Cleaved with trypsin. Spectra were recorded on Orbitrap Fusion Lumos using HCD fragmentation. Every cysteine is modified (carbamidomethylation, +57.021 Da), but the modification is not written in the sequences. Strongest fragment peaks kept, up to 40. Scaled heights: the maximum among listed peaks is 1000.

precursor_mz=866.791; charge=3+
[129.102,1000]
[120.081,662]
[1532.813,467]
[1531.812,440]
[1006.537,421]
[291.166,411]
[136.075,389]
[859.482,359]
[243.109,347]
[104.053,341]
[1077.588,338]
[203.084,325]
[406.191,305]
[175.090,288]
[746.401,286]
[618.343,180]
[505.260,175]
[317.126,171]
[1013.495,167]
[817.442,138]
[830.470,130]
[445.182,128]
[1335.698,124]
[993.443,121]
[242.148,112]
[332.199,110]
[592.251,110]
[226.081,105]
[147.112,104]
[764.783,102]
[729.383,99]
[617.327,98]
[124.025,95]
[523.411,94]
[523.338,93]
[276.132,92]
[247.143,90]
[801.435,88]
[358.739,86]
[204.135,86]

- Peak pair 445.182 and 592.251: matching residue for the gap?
  Subtraction gives 147.069, which matches the residue mass of phenylalanine (F) (147.068).

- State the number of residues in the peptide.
  It contains 23 residues.

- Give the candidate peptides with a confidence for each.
  #1 MANQFALYKPVTDLFLQLVDSGK (99%)

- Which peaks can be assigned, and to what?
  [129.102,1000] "y1-18"
[120.081,662] "immonium F"
[1532.813,467] "y14 13C"
[1531.812,440] "y14"
[1006.537,421] "y9"
[291.166,411] "y3"
[136.075,389] "immonium Y"
[859.482,359] "y8"
[243.109,347] "int NQ"
[104.053,341] "immonium M"
[1077.588,338] "y19^2"
[203.084,325] "b2"
[406.191,305] "y4"
[175.090,288] "a2"
[746.401,286] "y7"
[618.343,180] "y6"
[505.260,175] "y5"
[317.126,171] "b3"
[1013.495,167] "unknown"
[817.442,138] "unknown"
[830.470,130] "y15^2"
[445.182,128] "b4"
[1335.698,124] "y12"
[993.443,121] "unknown"
[242.148,112] "int LQ"
[332.199,110] "unknown"
[592.251,110] "b5"
[226.081,105] "unknown"
[147.112,104] "y1"
[764.783,102] "unknown"
[729.383,99] "y7-17"
[617.327,98] "unknown"
[124.025,95] "unknown"
[523.411,94] "unknown"
[523.338,93] "unknown"
[276.132,92] "int QF"
[247.143,90] "unknown"
[801.435,88] "unknown"
[358.739,86] "unknown"
[204.135,86] "y2"

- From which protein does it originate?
  Leucine-rich PPR motif-containing protein, mitochondrial (Lrpprc, Q6PB66), residues 1242 to 1264.

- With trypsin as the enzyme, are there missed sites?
  None.

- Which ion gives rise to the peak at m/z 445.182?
  You are looking at b4 at m/z 445.182, which corresponds to the first 4 residues (MANQ), charge 1+.